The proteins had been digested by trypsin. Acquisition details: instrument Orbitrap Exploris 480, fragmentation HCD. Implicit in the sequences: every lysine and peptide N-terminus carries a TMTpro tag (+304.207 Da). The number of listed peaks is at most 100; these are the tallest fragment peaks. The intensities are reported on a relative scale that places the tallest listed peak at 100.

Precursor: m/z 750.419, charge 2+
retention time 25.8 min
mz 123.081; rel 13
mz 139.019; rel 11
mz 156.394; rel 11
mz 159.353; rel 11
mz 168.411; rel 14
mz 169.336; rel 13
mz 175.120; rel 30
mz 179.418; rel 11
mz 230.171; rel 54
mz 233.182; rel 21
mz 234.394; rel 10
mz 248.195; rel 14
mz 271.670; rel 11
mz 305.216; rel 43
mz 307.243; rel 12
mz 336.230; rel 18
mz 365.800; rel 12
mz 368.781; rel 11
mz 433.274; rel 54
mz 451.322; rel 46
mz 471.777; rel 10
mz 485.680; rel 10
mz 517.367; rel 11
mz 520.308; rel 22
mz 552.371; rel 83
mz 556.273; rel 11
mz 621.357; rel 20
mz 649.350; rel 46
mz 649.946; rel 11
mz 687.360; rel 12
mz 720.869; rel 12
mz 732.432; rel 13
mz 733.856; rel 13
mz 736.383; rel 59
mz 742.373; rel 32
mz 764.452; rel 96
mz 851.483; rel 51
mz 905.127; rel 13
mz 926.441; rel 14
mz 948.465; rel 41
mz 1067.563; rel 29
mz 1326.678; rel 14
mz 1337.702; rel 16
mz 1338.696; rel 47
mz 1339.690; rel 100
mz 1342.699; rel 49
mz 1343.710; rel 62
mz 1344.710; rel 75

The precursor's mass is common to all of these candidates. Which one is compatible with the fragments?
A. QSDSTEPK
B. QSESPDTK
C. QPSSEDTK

Choose B, QSESPDTK. For the b and y ions, the match counts are 4 for A, 10 for B and 5 for C.

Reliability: 99%
Labelled peaks: 451.322 = y1 | 552.371 = y2 | 764.452 = y4 | 851.483 = y5 | 1067.563 = y7 | 433.274 = b1 | 520.308 = b2 | 649.350 = b3 | 736.383 = b4 | 948.465 = b6 | 621.357 = a3 | 305.216 = intact tag